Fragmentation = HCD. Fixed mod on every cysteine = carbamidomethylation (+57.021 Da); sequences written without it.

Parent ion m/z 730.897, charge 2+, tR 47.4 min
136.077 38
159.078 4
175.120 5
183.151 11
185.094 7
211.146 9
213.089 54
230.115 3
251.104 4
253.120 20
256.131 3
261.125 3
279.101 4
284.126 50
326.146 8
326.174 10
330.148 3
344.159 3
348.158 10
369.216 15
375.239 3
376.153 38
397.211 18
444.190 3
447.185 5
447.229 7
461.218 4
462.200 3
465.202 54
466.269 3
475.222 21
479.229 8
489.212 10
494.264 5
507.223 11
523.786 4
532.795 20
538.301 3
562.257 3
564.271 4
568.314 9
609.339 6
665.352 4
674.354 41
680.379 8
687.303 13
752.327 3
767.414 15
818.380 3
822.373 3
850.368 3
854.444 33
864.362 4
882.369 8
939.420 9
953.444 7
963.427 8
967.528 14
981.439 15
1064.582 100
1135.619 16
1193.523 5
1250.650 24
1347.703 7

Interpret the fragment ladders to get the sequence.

A precursor at m/z 730.897 with charge 2+ means a neutral mass of 1459.779 Da.

Here is the y series, read from the C-terminus and starting from water plus a proton (19.018):
y1 175.120: +156.102 = R
y3 375.239: +200.119 = a gap that may be L/I + S, or T + V (this step gives no order)
y4 538.301: +163.062 = Y
y5 609.339: +71.038 = A
y6 680.379: +71.040 = A
y7 767.414: +87.035 = S
y8 854.444: +87.030 = S
y9 967.528: +113.084 = L/I
y10 1064.582: +97.054 = P
y11 1135.619: +71.037 = A
y12 1250.650: +115.031 = D
y13 1347.703: +97.053 = P
Step from the final y ion to the whole peptide (MH+): 113.08 = L/I

Here is the b series, read from the N-terminus and starting from a proton (1.007):
b2 211.146: +210.139 = a gap that may be L/I + P (this step gives no order)
b3 326.174: +115.028 = D
b4 397.211: +71.037 = A
b5 494.264: +97.053 = P

Reading, N- to C-terminus: LPDAPLSSAAY[gap 200.119]R (unresolved stretches are given as masses). L stands for leucine or isoleucine, which have the same mass.

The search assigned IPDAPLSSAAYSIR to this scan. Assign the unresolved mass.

200.119: SI, 200.116 by calculation
Whole peptide: calculated 1459.767 Da, measured 1459.779.

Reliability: confident, 99%
What each peak is: 136.077: immonium Y, 159.078: int. SA, 175.120: y1, 183.151: a2, 185.094: int. PD-CO, 211.146: b2, 213.089: int. PD, 230.115: int. SAA, 251.104: int. YS, 284.126: int. PDA, 326.174: b3, 369.216: a4, 375.239: y3, 397.211: b4, 466.269: a5, 494.264: b5, 523.786: y10-H2O²⁺, 532.795: y10²⁺, 538.301: y4, 568.314: y11²⁺, 609.339: y5, 665.352: y13-H2O²⁺, 674.354: y13²⁺, 680.379: y6, 767.414: y7, 854.444: y8, 967.528: y9, 1064.582: y10, 1135.619: y11, 1250.650: y12, 1347.703: y13